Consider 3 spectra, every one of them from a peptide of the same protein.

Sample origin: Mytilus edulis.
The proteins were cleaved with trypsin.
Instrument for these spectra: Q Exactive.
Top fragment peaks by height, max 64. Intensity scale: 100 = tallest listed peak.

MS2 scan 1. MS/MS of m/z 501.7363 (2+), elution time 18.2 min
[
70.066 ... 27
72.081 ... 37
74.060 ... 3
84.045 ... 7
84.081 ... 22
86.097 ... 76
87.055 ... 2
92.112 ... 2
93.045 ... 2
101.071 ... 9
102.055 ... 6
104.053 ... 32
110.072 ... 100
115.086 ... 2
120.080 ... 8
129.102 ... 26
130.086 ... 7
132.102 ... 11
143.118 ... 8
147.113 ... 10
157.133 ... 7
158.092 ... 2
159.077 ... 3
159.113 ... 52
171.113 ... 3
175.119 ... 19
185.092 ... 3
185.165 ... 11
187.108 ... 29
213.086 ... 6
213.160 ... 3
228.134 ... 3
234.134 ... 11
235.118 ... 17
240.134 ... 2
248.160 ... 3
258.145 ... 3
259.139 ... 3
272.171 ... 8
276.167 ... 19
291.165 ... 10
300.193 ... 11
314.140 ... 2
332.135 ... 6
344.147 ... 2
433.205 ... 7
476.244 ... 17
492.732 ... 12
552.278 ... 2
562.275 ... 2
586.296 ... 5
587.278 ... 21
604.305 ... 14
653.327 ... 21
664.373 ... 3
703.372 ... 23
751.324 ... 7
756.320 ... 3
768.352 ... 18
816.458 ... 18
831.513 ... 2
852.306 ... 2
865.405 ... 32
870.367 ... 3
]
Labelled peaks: 175.119 = y1+ +R | 276.167 = y2+ +T | 552.278 = y4+ +FE | 653.327 = y5+ +T | 768.352 = y6+ +D | 865.405 = y7+ +P | 433.205 = y7++ | 235.118 = b2+ +HP | 158.092 = y1-NH3+ | 259.139 = y2-NH3+ | 751.324 = y6-NH3+ | 332.135 = b3-H2O+ | 492.732 = parent-H2O++ | 70.066 = imm(P) | 74.060 = imm(T) | 84.045 = imm(E-H2O) | 102.055 = imm(E) | 110.072 = imm(H) | 120.080 = imm(F)
Peptide call: HPDTFETR - 0.99

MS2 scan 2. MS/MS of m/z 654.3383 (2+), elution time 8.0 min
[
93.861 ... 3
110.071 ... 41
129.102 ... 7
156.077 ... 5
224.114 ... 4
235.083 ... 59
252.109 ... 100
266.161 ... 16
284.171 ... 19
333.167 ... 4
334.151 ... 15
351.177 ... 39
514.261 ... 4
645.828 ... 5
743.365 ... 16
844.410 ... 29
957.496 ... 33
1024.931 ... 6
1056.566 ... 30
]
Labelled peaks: 284.171 = y2+ +HK | 514.261 = y4+ +TE | 743.365 = y6+ +TQ | 844.410 = y7+ +T | 957.496 = y8+ +I | 1056.566 = y9+ +V | 252.109 = b2+ +NH | 351.177 = b3+ +V | 129.102 = y1-H2O+ | 266.161 = y2-H2O+ | 235.083 = b2-NH3+ | 333.167 = b3-H2O+ | 334.151 = b3-NH3+ | 224.114 = a2+ | 645.828 = parent-NH3++ | 110.071 = imm(H)
Peptide call: NHVITTQTEHK - 0.99

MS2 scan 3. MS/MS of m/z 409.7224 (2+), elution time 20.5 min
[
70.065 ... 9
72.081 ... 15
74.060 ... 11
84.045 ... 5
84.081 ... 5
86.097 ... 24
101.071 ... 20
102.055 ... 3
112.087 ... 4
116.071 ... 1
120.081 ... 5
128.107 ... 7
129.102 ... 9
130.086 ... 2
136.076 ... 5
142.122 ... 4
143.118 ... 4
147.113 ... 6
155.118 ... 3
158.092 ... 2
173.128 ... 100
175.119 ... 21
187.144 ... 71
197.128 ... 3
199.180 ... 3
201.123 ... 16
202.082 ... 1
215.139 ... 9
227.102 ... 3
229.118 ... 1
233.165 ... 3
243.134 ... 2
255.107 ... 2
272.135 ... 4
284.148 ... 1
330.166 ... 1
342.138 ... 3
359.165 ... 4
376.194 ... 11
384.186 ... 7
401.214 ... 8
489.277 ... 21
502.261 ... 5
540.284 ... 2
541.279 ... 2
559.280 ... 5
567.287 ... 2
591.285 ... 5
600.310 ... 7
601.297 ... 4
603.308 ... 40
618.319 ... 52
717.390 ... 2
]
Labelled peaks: 175.119 = y1+ +R | 376.194 = y3+ +SN | 489.277 = y4+ +L | 618.319 = y5+ +E | 717.390 = y6+ +V | 201.123 = b2+ +TV | 330.166 = b3+ +E | 158.092 = y1-NH3+ | 272.135 = y2-NH3+ | 359.165 = y3-NH3+ | 600.310 = y5-H2O+ | 601.297 = y5-NH3+ | 74.060 = a1+ | 173.128 = a2+ | 202.082 = internal-SN | 215.139 = internal-EL-CO | 229.118 = internal-VE | 243.134 = internal-EL | 72.081 = imm(V) | 84.045 = imm(E-H2O) | 86.097 = imm(L/I) | 102.055 = imm(E) | 112.087 = imm(R-NH3)
Peptide call: TVELSNR - 0.99

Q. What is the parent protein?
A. cysteine desulfurase (MEDL_41806, A0A8S3T4Y5).

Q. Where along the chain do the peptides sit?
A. HPDTFETR (43-50), NHVITTQTEHK (149-159), TVELSNR (324-330).

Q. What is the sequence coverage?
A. 26 of 439 residues (6%).